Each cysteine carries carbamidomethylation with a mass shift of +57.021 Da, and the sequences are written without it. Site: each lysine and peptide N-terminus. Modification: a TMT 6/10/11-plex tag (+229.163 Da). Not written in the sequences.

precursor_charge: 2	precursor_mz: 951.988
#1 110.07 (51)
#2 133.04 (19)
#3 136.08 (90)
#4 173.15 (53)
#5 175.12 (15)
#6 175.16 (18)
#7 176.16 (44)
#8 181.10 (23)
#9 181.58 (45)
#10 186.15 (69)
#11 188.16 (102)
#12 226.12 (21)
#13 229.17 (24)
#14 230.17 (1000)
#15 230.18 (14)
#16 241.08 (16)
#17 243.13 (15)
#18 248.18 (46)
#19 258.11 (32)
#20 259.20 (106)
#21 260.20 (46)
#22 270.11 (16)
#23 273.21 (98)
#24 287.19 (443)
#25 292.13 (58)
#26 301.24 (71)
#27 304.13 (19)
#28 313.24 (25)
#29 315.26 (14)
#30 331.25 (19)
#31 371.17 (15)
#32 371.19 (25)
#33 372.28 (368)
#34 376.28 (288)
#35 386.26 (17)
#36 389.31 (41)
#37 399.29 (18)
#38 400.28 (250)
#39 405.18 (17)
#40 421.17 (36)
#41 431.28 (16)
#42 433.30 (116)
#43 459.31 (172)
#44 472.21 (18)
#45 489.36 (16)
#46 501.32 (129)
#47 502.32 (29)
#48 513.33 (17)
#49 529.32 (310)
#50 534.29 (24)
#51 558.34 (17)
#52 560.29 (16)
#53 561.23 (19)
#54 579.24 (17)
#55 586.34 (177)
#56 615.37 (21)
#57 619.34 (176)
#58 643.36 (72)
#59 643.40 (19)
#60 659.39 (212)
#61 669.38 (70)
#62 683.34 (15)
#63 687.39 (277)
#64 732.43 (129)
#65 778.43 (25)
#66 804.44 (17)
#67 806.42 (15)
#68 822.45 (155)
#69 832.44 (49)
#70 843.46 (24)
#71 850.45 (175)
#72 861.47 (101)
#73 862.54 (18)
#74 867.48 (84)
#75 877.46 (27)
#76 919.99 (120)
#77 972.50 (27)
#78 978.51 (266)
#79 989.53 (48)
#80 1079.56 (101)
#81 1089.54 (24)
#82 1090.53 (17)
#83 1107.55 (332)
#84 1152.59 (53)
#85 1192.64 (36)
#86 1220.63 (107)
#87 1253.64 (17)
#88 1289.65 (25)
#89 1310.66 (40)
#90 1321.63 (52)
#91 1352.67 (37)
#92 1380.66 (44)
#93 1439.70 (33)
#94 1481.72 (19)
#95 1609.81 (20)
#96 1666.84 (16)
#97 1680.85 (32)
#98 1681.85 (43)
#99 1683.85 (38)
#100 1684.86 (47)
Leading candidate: GIEGTYQELCM[+15.9949]K
Est. probability: 0.99
Could also be: none found
Modifications: oxidation on M11 | Theoretical neutral mass: 1901.9633 Da | From protein: Long-chain-fatty-acid--CoA ligase 6 (Acsl6, Q91WC3) | Species: Mus musculus | Neutral mass: 1901.961 Da
Identified fragments: 376.28 is y(1); 683.34 is y(3); 287.19 is b(1); 400.28 is b(2); 529.32 is b(3); 586.34 is b(4); 687.39 is b(5); 850.45 is b(6); 978.51 is b(7); 1107.55 is b(8); 1220.63 is b(9); 1380.66 is b(10); 459.31 is y(2)-CH4SO; 619.34 is y(3)-CH4SO; 732.43 is y(4)-CH4SO; 861.47 is y(5)-CH4SO; 989.53 is y(6)-CH4SO; 1152.59 is y(7)-CH4SO; 1253.64 is y(8)-CH4SO; 1310.66 is y(9)-CH4SO; 1439.70 is y(10)-CH4SO; 669.38 is b(5)-H2O; 832.44 is b(6)-H2O; 1089.54 is b(8)-H2O; 1090.53 is b(8)-NH3; 259.20 is a(1); 372.28 is a(2); 501.32 is a(3); 558.34 is a(4); 659.39 is a(5); 822.45 is a(6); 1079.56 is a(8); 1192.64 is a(9); 1352.67 is a(10); 919.99 is prec-CH4SO^2; 243.13 is int IE; 258.11 is int QE; 292.13 is int YQ; 371.19 is int QEL; 421.17 is int YQE; 133.04 is immonium C(cam); 136.08 is immonium Y; 230.17 is cleaved tag

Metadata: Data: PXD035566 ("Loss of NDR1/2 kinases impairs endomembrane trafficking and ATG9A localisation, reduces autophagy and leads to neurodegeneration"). The sample was sourced from Mus musculus. Recorded for this sample: strain: C57BL/6J background; material: hippocampus; time: postnatal day 20; extract: total proteome (phospho-enrichment flow-through), high-pH reversed-phase fraction; tmt mix: 5 control and 5 Ndr1/2 double knockout hippocampi; fraction: high-pH fraction 4. For digestion, trypsin was used. The spectra come from Orbitrap Eclipse, and fragmentation was by HCD.